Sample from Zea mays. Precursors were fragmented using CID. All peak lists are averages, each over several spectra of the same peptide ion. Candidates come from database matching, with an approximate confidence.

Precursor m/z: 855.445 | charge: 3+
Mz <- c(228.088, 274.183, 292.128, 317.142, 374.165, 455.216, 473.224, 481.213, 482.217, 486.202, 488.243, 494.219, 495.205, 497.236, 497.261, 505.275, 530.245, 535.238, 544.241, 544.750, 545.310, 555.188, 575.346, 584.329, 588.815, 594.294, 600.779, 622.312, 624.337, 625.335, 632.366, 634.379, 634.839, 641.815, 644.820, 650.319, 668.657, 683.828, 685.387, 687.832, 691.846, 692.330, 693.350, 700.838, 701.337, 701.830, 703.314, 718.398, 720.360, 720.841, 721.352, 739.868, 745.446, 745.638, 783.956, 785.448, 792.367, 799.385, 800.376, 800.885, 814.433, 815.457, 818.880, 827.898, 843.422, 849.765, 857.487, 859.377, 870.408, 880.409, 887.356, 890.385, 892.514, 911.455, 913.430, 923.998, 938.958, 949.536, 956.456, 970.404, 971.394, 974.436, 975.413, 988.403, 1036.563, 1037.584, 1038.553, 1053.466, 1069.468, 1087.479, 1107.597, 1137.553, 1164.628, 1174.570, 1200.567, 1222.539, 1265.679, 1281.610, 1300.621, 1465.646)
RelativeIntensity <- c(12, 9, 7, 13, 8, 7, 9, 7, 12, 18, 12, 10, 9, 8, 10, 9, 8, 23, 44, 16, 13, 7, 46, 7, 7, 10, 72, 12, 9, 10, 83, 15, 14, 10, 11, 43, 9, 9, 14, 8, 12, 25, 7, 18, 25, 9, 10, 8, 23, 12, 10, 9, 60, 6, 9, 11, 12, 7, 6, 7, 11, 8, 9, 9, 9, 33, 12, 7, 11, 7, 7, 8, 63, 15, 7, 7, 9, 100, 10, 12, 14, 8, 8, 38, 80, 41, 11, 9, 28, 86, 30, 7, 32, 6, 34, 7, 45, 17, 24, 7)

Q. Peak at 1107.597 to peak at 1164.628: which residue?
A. The interval measures 57.031 and matches glycine (G), residue mass 57.021.

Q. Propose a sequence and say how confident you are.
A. (+42.01)-ASGEEGKGETVLVTGASGFIGSTLVR
Match probability: 95%

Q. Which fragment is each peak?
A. {"y2": 274.183, "int(SGF)": 292.128, "int(TGAS)": 317.142, "b10-NH3²⁺": 486.202, "b11-H2O²⁺": 535.238, "b11²⁺": 544.241, "b11²⁺ 13C": 544.750, "y11-H2O²⁺": 545.310, "b6-H2O": 555.188, "y5": 575.346, "b12²⁺": 600.779, "y13-H2O²⁺": 624.337, "y6": 632.366, "b13-NH3²⁺": 641.815, "b13²⁺": 650.319, "b14-H2O²⁺": 691.846, "b14-NH3²⁺": 692.330, "b14²⁺": 700.838, "b14²⁺ 13C": 701.337, "b14²⁺ 13C2": 701.830, "b15-H2O²⁺": 720.360, "b15-NH3²⁺": 720.841, "b15-NH3²⁺ 13C": 721.352, "y7": 745.446, "b17-H2O²⁺": 799.385, "b18-H2O²⁺": 827.898, "precursor-NH3³⁺": 849.765, "a9": 859.377, "b9": 887.356, "y8": 892.514, "y19-NH3²⁺": 923.998, "y9": 949.536, "b10-H2O": 970.404, "b10-NH3": 971.394, "b10": 988.403, "y10": 1036.563, "y10 13C": 1037.584, "b11-H2O": 1069.468, "b11": 1087.479, "y11": 1107.597, "b24-NH3²⁺": 1137.553, "y12": 1164.628, "b12": 1200.567, "y13": 1265.679, "b13-H2O": 1281.610}